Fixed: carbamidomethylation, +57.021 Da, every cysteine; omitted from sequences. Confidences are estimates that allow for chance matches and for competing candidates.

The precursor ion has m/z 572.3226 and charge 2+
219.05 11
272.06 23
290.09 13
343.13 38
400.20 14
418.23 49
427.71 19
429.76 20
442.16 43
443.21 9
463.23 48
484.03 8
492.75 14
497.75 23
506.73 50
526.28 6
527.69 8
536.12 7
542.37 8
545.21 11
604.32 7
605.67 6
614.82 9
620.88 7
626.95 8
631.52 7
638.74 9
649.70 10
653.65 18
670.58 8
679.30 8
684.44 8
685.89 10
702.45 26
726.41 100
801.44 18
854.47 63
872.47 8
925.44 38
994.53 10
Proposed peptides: {"(ac)-SAAAVKGVQASL": "near certain, 99%"}
Precursor error: +1.0 ppm | Intensity explained: 74% | Measured neutral mass: 1142.631 Da | Residues whose order the peaks leave open: S1-A3, K6-V8
What each peak is: 219.05 is y2 | 290.09 is y3 | 418.23 is y4 | 702.45 is y7 | 801.44 is y8 | 872.47 is y9 | 272.06 is b3 | 343.13 is b4 | 442.16 is b5 | 726.41 is b8 | 854.47 is b9 | 925.44 is b10 | 506.73 is b11^2 | 400.20 is y4-18 | 684.44 is y7-18 | 994.53 is b11-18 | 427.71 is b9^2 or y9-18^2 | 463.23 is b10^2 or y10-18^2 | 443.21 is b5+i

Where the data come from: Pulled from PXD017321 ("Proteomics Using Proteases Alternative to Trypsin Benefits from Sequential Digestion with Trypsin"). The sample is from Schizosaccharomyces pombe OY26. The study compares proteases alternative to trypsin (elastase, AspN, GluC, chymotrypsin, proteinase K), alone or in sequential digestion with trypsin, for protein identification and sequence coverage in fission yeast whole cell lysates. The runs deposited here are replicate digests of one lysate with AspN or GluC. The sample: strain: oy26; material: whole cell lysate; extract: in-gel digest with AspN. Cleaved with Asp-N. Which instrument and fragmentation? LTQ Orbitrap Elite and CID. Expect fragment mass errors of up to 0.5 m/z.